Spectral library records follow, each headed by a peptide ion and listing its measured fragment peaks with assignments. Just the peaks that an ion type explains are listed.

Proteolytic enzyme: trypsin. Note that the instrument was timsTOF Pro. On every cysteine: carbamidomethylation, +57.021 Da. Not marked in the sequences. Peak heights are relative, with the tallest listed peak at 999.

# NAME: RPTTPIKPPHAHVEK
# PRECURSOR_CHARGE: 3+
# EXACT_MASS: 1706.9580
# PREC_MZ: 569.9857
Peak m/z	int	Annotation
276.151	63	y2+
360.688	69	y6++
400.214	59	y7-H2O++
409.212	187	y7++
438.245	86	b4-H2O+
446.269	122	b8++
456.254	417	b4+
457.742	582	y8++
512.276	108	y4+
521.784	60	y9++
563.324	62	b10++
563.982	129	prec-H2O+++
638.389	655	a6+
639.326	82	int(PPHAHV)
666.385	750	b6+
667.368	332	b12++
716.909	202	b13++
720.370	206	y6+
777.461	119	b7-NH3+
794.477	999	b7+
799.405	92	y7-H2O+
817.422	386	y7+
896.465	164	y8-H2O+
914.474	709	y8+
Confidence in the match: 99%

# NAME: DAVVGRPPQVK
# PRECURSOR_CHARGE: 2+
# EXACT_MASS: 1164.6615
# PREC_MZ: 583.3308
Peak m/z	int	Annotation
286.135	122	b3+
385.203	77	b4+
440.770	72	y8++
568.340	165	y5+
598.322	129	b6+
781.459	877	y7+
880.526	999	y8+
920.488	79	b9+
962.580	80	y9-NH3+
979.579	121	y9+
991.555	105	a10+
1019.558	73	b10+
Confidence in the match: 99%

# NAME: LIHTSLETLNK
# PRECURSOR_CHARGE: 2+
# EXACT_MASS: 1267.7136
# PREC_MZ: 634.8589
Peak m/z	int	Annotation
439.222	135	int(IHTS)
512.767	388	y9-H2O++
513.262	368	y9-NH3++
521.775	964	y9++
534.300	200	b5-H2O+
552.308	193	b5+
604.324	126	y5+
625.848	240	prec-H2O++
626.339	147	prec-NH3++
794.441	240	b7+
795.439	242	b7+ 13C
804.439	768	y7+
877.470	258	b8-H2O+
905.482	999	y8+
1024.527	257	y9-H2O+
1042.538	239	y9+
1043.541	302	y9+ 13C
Confidence in the match: 99%